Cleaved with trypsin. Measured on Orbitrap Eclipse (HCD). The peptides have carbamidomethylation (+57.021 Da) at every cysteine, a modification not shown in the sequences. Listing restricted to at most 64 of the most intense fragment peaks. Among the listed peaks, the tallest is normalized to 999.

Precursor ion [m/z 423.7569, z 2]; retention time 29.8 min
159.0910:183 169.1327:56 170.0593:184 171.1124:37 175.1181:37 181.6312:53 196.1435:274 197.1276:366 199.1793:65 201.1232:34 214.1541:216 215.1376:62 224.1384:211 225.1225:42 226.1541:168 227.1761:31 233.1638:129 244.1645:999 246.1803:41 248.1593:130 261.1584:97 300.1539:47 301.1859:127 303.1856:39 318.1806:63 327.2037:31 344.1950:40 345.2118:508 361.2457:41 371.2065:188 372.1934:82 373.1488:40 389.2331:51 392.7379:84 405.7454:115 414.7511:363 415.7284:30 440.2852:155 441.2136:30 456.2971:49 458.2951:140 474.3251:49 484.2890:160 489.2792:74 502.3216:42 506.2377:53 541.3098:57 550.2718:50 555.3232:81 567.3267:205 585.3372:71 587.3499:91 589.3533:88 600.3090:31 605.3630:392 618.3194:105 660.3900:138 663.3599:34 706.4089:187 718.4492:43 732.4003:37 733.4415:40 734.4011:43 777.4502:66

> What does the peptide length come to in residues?
7 residues.

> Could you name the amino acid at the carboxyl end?
K, lysine.

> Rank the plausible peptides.
1. QLFLTPK [0.99]

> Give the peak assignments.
{"197.1276": "int(LT-H2O)", "214.1541": "a2", "215.1376": "int(LT)", "224.1384": "b2-H2O", "225.1225": "b2-NH3", "226.1541": "y2-H2O", "233.1638": "int(LF-CO)", "244.1645": "y2", "261.1584": "int(LF)", "303.1856": "y5(2+)", "327.2037": "y3-H2O", "345.2118": "y3", "371.2065": "b3-H2O", "372.1934": "b3-NH3", "414.7511": "precursor-H2O(2+)", "440.2852": "y4-H2O", "458.2951": "y4", "484.2890": "b4-H2O", "585.3372": "b5-H2O", "587.3499": "y5-H2O", "605.3630": "y5", "718.4492": "y6"}

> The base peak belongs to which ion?
Ion y2 is the peak at m/z 244.1645: the last 2 residues (PK), charge 1+.

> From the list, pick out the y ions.
y2, y3, y4, y5 and y6.

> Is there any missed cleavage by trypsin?
None.

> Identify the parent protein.
Golgi to ER traffic protein 1 (GET1, P53192), residues 204 to 210.